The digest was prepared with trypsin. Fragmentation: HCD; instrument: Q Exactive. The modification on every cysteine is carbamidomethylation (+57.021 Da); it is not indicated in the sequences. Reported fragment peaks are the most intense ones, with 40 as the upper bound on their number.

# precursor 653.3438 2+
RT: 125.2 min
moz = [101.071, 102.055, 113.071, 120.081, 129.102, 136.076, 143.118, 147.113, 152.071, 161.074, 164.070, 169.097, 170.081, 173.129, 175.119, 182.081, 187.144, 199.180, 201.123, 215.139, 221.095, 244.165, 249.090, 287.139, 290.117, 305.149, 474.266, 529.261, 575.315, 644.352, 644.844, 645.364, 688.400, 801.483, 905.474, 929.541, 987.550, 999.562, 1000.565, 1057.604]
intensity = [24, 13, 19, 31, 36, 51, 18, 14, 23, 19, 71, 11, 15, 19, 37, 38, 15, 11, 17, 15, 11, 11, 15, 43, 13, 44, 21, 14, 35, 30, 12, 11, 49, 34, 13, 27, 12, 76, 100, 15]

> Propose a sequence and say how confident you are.
1. M[+15.9949]TQQLLTGLER	confident, 99%

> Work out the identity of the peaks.
101.071 Imm-Q, 102.055 Imm-E, 175.119 y1, 221.095 a2, 249.090 b2, 287.139 y2-NH3, 474.266 y4, 575.315 y5, 688.400 y6, 801.483 y7, 929.541 y8, 1057.604 y9

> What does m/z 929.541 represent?
The ion y8 accounts for m/z 929.541: the last 8 residues (QLLTGLER), charge 1+.

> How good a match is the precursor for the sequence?
The error is -2.1 ppm, given a calculated m/z of 653.3452.